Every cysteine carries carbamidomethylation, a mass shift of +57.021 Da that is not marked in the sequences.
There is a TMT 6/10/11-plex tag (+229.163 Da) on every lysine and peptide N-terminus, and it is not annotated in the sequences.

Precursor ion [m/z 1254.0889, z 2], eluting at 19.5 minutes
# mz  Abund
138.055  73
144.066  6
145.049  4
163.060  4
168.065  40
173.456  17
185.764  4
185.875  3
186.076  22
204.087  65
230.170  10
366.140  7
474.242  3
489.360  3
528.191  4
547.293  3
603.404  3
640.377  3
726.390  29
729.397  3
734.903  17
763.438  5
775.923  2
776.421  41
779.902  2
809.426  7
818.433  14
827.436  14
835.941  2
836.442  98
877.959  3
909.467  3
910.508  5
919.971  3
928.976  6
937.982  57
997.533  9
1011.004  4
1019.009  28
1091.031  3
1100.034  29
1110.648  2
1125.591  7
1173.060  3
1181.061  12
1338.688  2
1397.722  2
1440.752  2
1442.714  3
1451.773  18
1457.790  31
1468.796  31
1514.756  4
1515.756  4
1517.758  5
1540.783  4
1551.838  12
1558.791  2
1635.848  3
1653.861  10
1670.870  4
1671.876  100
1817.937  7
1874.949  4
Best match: N[+1038.3751]QSFCNKI (0.90)
Calculated mass: 2506.1661 Da; Protein match: Acrosomal protein SP-10 (ACRV1, P26436); Location: 258-265; Organism: Homo sapiens; Observed mass: 2506.163 Da
Assignments: 138.055 = oxonium HexNAc fragment, 144.066 = oxonium HexNAc fragment, 168.065 = oxonium HexNAc-2H2O, 186.076 = oxonium HexNAc-H2O, 204.087 = oxonium HexNAc, 230.170 = intact tag, 366.140 = oxonium HexHexNAc, 489.360 = y_2+, 528.191 = oxonium Hex2HexNAc, 603.404 = y_3+, 734.903 = Y0++, 763.438 = y_4+, 836.442 = Y1++, 909.467 = Y1+Fuc++, 910.508 = y_5+, 937.982 = Y2++, 997.533 = y_6+, 1011.004 = Y2+Fuc++, 1019.009 = Y3++, 1100.034 = Y4++, 1125.591 = y_7+, 1181.061 = Y5++, 1468.796 = Y0+, 1671.876 = Y1+, 1817.937 = Y1+Fuc+, 1874.949 = Y2+

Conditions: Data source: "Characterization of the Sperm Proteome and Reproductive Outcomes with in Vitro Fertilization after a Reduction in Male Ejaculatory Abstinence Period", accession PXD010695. Organism: Homo sapiens. Proteolysis: trypsin. The spectra come from Orbitrap Fusion, and fragmentation was by HCD.